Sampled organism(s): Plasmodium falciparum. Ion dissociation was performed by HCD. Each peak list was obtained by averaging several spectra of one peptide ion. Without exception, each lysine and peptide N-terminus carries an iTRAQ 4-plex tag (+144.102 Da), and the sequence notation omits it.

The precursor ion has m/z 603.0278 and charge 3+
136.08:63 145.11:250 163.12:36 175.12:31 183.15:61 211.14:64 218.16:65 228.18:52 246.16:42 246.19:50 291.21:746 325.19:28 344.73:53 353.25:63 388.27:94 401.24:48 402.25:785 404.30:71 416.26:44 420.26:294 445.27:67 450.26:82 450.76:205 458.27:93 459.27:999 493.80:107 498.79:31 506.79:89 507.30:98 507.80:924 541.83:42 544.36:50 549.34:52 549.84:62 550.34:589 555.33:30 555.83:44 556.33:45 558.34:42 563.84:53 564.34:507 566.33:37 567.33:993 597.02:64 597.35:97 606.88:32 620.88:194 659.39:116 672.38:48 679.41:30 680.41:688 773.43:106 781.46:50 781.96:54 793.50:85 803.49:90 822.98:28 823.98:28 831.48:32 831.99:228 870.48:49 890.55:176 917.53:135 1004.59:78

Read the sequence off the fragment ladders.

Precursor m/z = 603.0278, charge = 3+, neutral mass = 1806.062 Da.

The y-ion series, read from the C-terminus, with a start of 19.018 (water plus a proton):
y1 291.21: +272.19 = K(+144.10)
y2 420.26: +129.05 = E
y3 567.33: +147.07 = F
y4 680.41: +113.08 = L/I
y5 793.50: +113.09 = L/I
y6 890.55: +97.05 = P
y7 1004.59: +114.04 = N
Spacing between the final y ion and MH+: 802.48 = residues left unassigned

b series read N-terminus first; origin at a proton (1.007):
b1 246.16: +245.15 = T with the terminal +144.10
b3 416.26: +170.10 = possibly A + V, or G + L/I
b5 803.49: +387.23 = possibly D + K(+144.10)
b6 917.53: +114.04 = N

Reading, N- to C-terminus: T[gap 170.10][gap 387.23]NPLLFEK (unresolved stretches are given as masses). Each L may be isoleucine.

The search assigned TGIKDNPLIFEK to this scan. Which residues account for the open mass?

- GI: calculated 170.106, observed 170.10
- K(+144.10)D: calculated 387.224, observed 387.23
Whole peptide: calculated 1806.062 Da, measured 1806.062.

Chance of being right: 99%
Explained peaks: {"291.21": "y1", "420.26": "y2", "567.33": "y3", "680.41": "y4", "793.50": "y5", "890.55": "y6", "1004.59": "y7", "781.46": "y11²⁺", "246.16": "b1", "416.26": "b3", "344.73": "b4²⁺", "803.49": "b5", "402.25": "b5²⁺", "917.53": "b6", "459.27": "b6²⁺", "507.80": "b7²⁺", "564.34": "b8²⁺", "620.88": "b9²⁺", "493.80": "y7-H2O²⁺", "450.26": "b6-H2O²⁺", "450.76": "b6-NH3²⁺", "498.79": "b7-H2O²⁺", "555.33": "b8-H2O²⁺", "555.83": "b8-NH3²⁺", "218.16": "a1", "388.27": "a3", "597.02": "parent-H2O³⁺", "597.35": "parent-NH3³⁺", "183.15": "int PL-CO", "211.14": "int PL", "325.19": "int NPL", "558.34": "int GIKD", "145.11": "cleaved tag", "556.33": "b8-NH3²⁺ isotope", "781.96": "y11²⁺ isotope"}